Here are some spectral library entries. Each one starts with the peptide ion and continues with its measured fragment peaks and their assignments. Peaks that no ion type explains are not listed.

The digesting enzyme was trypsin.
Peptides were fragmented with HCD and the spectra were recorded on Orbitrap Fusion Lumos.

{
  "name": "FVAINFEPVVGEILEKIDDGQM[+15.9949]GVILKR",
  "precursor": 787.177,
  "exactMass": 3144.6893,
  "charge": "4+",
  "ms2": [[157.133, 138, "internal AI-CO"], [169.133, 118, "internal PV-CO"], [175.118, 108, "y1"], [185.128, 65, "internal AI"], [197.128, 141, "internal PV"], [219.148, 699, "a2"], [228.133, 94, "internal IN"], [234.123, 206, "internal NF-CO"], [247.143, 507, "b2"], [249.122, 72, "internal FE-CO"], [262.118, 222, "internal NF"], [277.117, 72, "internal FE"], [296.195, 63, "internal PVV"], [299.171, 146, "internal AIN"], [300.154, 67, "internal GEI"], [318.180, 536, "b3"], [391.160, 232, "internal NFE"], [416.296, 82, "y3"], [446.239, 50, "internal AINF"], [482.260, 65, "internal PVVGE"], [528.280, 61, "b5-NH3"], [529.380, 97, "y4"], [595.343, 67, "internal PVVGEI"], [685.470, 137, "y6"], [692.374, 51, "b6"], [710.386, 63, "y19 3+"], [744.911, 50, "y13 2+"], [775.763, 383, "y21 3+"], [809.428, 58, "y14 2+"], [809.932, 84, "y14 2+ 13C"], [821.414, 61, "b7"], [832.502, 49, "y7"], [865.973, 147, "y15 2+"], [922.514, 106, "y16 2+"], [953.586, 58, "y9-CH4SO"], [983.549, 100, "y18-CH4SO 2+"], [984.050, 149, "y18-CH4SO 2+ 13C"], [987.035, 60, "y17 2+"], [1015.546, 477, "y18 2+"], [1017.575, 208, "y9"], [1114.612, 56, "y20 2+"], [1115.118, 84, "y20 2+ 13C"], [1131.142, 320, "y21-CH4SO 2+"], [1154.634, 72, "y21-NH3 2+"], [1163.141, 999, "y21 2+"], [1195.666, 64, "y22-CH4SO 2+"], [1227.662, 210, "y22 2+"], [1247.634, 112, "y11"], [1301.192, 75, "y23 2+"], [1301.694, 152, "y23 2+ 13C"], [1360.719, 71, "y12"], [1488.811, 54, "y13"]]
}
Confidence in the match: very high

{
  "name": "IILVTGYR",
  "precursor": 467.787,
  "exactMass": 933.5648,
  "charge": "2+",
  "ms2": [[136.075, 40, "imm Y"], [158.091, 19, "y1-NH3"], [175.118, 81, "y1"], [185.164, 71, "internal LV-CO"], [199.179, 476, "a2"], [213.159, 32, "internal LV"], [227.174, 242, "b2"], [321.155, 25, "y2-NH3"], [340.258, 40, "b3"], [378.175, 32, "y3-NH3"], [395.202, 53, "y3"], [479.223, 63, "y4-NH3"], [496.249, 270, "y4"], [577.306, 11, "y5-H2O"], [578.293, 14, "y5-NH3"], [595.317, 297, "y5"], [690.389, 14, "y6-H2O"], [691.376, 27, "y6-NH3"], [708.400, 999, "y6"], [821.483, 111, "y7"]]
}
Confidence in the match: very high

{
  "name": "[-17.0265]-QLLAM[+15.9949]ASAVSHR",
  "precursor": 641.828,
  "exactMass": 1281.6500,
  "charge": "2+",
  "ms2": [[175.118, 126, "y1"], [185.127, 20, "internal LA"], [191.083, 28, "internal AM[+15.9949]-CO"], [197.127, 19, "a2"], [219.078, 122, "internal AM[+15.9949]"], [290.115, 35, "internal AM[+15.9949]A"], [310.211, 94, "a3"], [312.176, 90, "y2"], [332.162, 48, "internal LAM[+15.9949]"], [338.205, 561, "b3"], [364.194, 33, "y7 2+"], [377.147, 25, "internal AM[+15.9949]AS"], [381.248, 35, "a4"], [382.181, 21, "y3-NH3"], [399.208, 371, "y3"], [405.712, 76, "y8-CH4SO 2+"], [409.242, 551, "b4"], [428.707, 19, "y8-H2O 2+"], [437.711, 154, "y8 2+"], [441.231, 145, "y9-CH4SO 2+"], [464.223, 25, "y9-H2O 2+"], [473.230, 183, "y9 2+"], [492.279, 47, "b5-CH4SO"], [497.772, 62, "y10-CH4SO 2+"], [498.275, 263, "y4"], [529.771, 75, "y10 2+"], [556.277, 302, "b5"], [563.316, 29, "b6-CH4SO"], [569.312, 307, "y5"], [609.829, 370, "precursor-CH4SO 2+"], [627.313, 80, "b6"], [638.333, 21, "y6-H2O"], [639.319, 26, "y6-NH3"], [650.346, 23, "b7-CH4SO"], [656.344, 727, "y6"], [696.334, 36, "b7-H2O"], [709.369, 54, "y7-H2O"], [710.357, 42, "y7-NH3"], [714.344, 22, "b7"], [727.380, 999, "y7"], [767.369, 32, "b8-H2O"], [810.416, 325, "y8-CH4SO"], [856.398, 23, "y8-H2O"], [874.414, 306, "y8"], [881.453, 180, "y9-CH4SO"], [945.451, 171, "y9"]]
}
Confidence in the match: very high

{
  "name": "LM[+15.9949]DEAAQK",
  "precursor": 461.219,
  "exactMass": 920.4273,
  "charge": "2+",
  "ms2": [[129.101, 730, "y1-H2O"], [147.112, 408, "y1"], [258.143, 404, "y2-NH3"], [346.206, 447, "y3"], [417.243, 378, "y4"], [546.283, 348, "y5"], [661.312, 999, "y6"], [744.350, 392, "y7-CH4SO"], [808.341, 475, "y7"]]
}
Confidence in the match: very high